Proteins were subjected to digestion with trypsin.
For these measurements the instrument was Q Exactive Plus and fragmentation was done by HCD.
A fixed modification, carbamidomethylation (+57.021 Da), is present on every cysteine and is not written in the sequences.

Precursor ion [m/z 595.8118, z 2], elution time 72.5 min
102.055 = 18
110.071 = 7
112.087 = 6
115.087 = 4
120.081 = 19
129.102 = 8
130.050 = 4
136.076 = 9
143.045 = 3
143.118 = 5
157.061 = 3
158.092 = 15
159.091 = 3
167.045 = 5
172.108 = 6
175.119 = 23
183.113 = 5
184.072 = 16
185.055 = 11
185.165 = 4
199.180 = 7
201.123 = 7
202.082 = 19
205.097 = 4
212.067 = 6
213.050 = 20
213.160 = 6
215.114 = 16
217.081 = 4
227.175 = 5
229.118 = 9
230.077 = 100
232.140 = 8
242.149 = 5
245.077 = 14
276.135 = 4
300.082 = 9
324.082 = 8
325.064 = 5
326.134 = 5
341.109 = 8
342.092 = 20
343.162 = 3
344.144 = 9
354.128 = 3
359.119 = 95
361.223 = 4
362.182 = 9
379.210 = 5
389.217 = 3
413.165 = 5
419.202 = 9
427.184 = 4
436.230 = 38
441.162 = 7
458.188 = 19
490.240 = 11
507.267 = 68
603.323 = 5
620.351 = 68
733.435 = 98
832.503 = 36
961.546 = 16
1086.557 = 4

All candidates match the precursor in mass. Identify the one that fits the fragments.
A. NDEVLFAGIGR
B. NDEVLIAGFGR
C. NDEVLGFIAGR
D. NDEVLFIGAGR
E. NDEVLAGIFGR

Chosen: B (NDEVLIAGFGR). b and y ions that find a matching peak: 9 for A, 12 for B, 9 for C, 9 for D and 10 for E.

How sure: near certain
Fragment annotation: 102.055 immonium E | 112.087 immonium R-NH3 | 120.081 immonium F | 158.092 y1-NH3 | 175.119 y1 | 185.165 internal VL-CO | 199.180 internal LI-CO | 201.123 internal EV-CO | 202.082 a2 | 205.097 internal GF | 212.067 b2-H2O | 213.050 b2-NH3 | 213.160 internal VL | 215.114 y2-NH3 | 217.081 internal DE-CO | 227.175 internal LI | 229.118 internal EV | 230.077 b2 | 232.140 y2 | 242.149 internal IAG | 245.077 internal DE | 276.135 internal AGF | 326.134 internal DEV-H2O | 341.109 b3-H2O | 342.092 b3-NH3 | 344.144 internal DEV | 359.119 b3 | 362.182 y3-NH3 | 379.210 y3 | 389.217 internal IAGF | 419.202 y4-NH3 | 436.230 y4 | 441.162 b4-NH3 | 458.188 b4 | 490.240 y5-NH3 | 507.267 y5 | 603.323 y6-NH3 | 620.351 y6 | 733.435 y7 | 832.503 y8 | 961.546 y9